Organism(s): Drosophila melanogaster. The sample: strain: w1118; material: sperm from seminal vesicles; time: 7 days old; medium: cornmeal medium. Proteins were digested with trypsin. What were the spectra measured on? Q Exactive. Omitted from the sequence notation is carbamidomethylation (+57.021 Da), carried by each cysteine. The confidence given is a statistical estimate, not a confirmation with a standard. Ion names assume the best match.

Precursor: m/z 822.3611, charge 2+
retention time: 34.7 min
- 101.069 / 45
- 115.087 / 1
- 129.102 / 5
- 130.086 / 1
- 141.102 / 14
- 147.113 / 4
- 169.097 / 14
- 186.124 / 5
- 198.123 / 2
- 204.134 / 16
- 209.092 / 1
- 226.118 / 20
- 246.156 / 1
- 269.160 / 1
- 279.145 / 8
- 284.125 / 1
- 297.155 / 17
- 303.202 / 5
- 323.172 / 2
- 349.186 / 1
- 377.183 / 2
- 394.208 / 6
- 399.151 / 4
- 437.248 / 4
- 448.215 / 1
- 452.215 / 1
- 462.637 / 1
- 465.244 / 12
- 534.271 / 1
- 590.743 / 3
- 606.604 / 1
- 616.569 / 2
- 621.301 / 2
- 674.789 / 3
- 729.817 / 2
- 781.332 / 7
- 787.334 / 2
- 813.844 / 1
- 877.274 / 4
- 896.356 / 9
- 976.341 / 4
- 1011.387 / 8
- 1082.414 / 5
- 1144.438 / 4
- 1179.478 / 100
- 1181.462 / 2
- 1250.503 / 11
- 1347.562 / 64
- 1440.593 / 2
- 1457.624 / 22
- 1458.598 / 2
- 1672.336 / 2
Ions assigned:
147.113  y1
204.134  y2
303.202  y3
534.271  y5
621.301  y6
781.332  y7
896.356  y8
1011.387  y9
1082.414  y10
1179.478  y11
1250.503  y12
1347.562  y13
169.097  b2
297.155  b3
394.208  b4
465.244  b5
1440.593  b14
129.102  y1-H2O
130.086  y1-NH3
186.124  y2-H2O
1457.624  y14-H2O
1458.598  y14-NH3
279.145  b3-H2O
377.183  b4-NH3
448.215  b5-NH3
141.102  a2
269.160  a3
437.248  a5
813.844  prec-NH3++
198.123  internal PQ-CO
226.118  internal PQ
284.125  internal PAD
323.172  internal PQP
399.151  internal PADD
452.215  internal PAPAD
Possible peptides:
1. APQPAPADDCSCAVGK - 99%
Mods: only the fixed ones
Bonds covered: 13 of 15
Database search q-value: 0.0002
Observed mass: 1642.708 Da
Residues the ladder does not order: A1-P2, C12-A13